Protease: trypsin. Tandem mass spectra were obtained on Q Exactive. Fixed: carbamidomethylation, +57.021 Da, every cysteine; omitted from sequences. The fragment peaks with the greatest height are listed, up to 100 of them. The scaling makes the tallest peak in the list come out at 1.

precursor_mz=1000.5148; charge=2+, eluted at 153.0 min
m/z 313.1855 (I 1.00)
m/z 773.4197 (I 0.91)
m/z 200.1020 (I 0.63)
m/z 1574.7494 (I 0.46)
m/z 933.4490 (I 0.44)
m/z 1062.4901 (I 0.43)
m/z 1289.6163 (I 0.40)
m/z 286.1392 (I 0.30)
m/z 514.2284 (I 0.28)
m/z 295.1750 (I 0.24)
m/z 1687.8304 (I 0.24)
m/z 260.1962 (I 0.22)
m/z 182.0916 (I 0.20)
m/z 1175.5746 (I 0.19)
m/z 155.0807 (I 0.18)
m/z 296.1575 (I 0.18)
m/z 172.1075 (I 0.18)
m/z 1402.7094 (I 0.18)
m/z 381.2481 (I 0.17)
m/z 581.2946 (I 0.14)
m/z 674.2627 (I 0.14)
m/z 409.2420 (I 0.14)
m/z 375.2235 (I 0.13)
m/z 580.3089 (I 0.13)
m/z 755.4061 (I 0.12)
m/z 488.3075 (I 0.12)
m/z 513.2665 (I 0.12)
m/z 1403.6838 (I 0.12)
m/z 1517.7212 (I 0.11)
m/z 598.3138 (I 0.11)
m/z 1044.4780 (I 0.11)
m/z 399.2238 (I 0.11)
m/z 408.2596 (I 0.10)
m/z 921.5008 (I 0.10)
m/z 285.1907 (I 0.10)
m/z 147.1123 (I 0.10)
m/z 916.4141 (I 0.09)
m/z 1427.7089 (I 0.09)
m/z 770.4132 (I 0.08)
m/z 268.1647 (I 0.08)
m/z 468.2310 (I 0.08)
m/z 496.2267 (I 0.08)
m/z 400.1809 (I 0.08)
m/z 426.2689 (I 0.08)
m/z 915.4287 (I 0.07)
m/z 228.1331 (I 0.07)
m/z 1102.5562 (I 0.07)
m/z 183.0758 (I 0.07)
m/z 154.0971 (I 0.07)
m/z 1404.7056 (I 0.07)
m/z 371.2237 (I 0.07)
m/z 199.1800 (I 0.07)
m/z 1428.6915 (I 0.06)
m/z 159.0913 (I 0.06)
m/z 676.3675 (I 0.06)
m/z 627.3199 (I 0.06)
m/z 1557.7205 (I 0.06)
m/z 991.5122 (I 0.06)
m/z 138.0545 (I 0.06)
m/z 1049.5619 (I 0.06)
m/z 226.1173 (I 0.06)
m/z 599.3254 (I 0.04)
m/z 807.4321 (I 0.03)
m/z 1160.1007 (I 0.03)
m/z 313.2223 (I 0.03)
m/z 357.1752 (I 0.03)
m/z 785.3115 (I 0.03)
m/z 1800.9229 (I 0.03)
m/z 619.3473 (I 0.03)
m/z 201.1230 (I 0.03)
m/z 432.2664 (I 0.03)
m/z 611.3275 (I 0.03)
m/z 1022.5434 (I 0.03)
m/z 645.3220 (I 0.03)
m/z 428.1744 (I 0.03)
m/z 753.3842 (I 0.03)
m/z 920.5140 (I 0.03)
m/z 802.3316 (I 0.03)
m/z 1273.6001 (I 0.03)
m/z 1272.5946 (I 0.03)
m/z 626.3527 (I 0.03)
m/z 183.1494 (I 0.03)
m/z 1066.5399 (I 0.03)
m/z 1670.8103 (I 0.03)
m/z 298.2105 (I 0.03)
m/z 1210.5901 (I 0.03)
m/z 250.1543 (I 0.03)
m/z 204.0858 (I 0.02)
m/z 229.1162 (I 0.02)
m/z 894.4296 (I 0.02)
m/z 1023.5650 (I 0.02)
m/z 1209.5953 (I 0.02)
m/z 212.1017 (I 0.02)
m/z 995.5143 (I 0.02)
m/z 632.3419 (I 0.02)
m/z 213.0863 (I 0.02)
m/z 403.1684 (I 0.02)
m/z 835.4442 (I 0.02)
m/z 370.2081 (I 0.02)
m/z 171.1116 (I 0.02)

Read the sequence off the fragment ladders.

Given a precursor m/z of 1000.5148 and a charge of 2+, the neutral mass equals 1999.015 Da.

Starting from water plus a proton (19.018), the y series reads from the C-terminus:
y1 147.1123: +128.0945 = K
y2 260.1962: +113.0839 = L/I
y3 375.2235: +115.0273 = D
y4 488.3075: +113.0840 = L/I
y5 619.3473: +131.0398 = M
y6 676.3675: +57.0202 = G
y7 773.4197: +97.0522 = P
y8 933.4490: +160.0293 = C(+57.02)
y9 1062.4901: +129.0411 = E
y10 1175.5746: +113.0845 = L/I
y11 1289.6163: +114.0417 = N
y12 1402.7094: +113.0931 = L/I
y13 1517.7212: +115.0118 = D
y14 1574.7494: +57.0282 = G
y15 1687.8304: +113.0810 = L/I
y16 1800.9229: +113.0925 = L/I
How far from the last y ion to MH+? 199.10 = maybe A + Q; order not shown

Stepping through the b ions from the N-terminus, beginning from a proton (1.007):
b2 200.1020: +199.0947 = maybe A + Q; order not shown
b3 313.1855: +113.0835 = L/I
b4 426.2689: +113.0834 = L/I
b6 598.3138: +172.0449 = maybe D + G; order not shown

Partial sequence: {199.0947}LLGDLNLECPGMLDLK. Mass does not tell L from I, so L stands for either.

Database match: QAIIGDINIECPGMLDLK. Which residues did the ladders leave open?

- QA: calculated 199.096, observed 199.0947
Whole peptide: calculated 1999.012 Da, measured 1999.015.

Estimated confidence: 99%
Peak labels: 147.1123: y1 | 155.0807: PG internal | 171.1116: IG internal | 172.1075: a2 | 182.0916: b2-H2O | 183.0758: b2-NH3 | 200.1020: b2 | 201.1230: DI-CO internal | 228.1331: IN internal | 229.1162: DI internal | 260.1962: y2 | 285.1907: a3 | 286.1392: IGD internal | 295.1750: b3-H2O | 296.1575: b3-NH3 | 298.2105: AII internal | 313.1855: b3 | 357.1752: NIE internal | 375.2235: y3 | 399.2238: IIGD internal | 400.1809: GDIN internal | 408.2596: b4-H2O | 409.2420: b4-NH3 | 426.2689: b4 | 488.3075: y4 | 514.2284: PGMLD internal | 580.3089: b6-H2O | 581.2946: b6-NH3 | 598.3138: b6 | 619.3473: y5 | 676.3675: y6 | 755.4061: y7-H2O | 773.4197: y7 | 807.4321: b8-H2O | 920.5140: b9-H2O | 921.5008: b9-NH3 | 933.4490: y8 | 991.5122: precursor-H2O^2 | 1044.4780: y9-H2O | 1049.5619: b10-H2O | 1062.4901: y9 | 1175.5746: y10 | 1209.5953: b11-H2O | 1210.5901: b11-H2O+i | 1272.5946: y11-NH3 | 1273.6001: y11-NH3+i | 1289.6163: y11 | 1402.7094: y12 | 1517.7212: y13 | 1557.7205: y14-NH3 | 1574.7494: y14 | 1670.8103: y15-NH3 | 1687.8304: y15 | 1800.9229: y16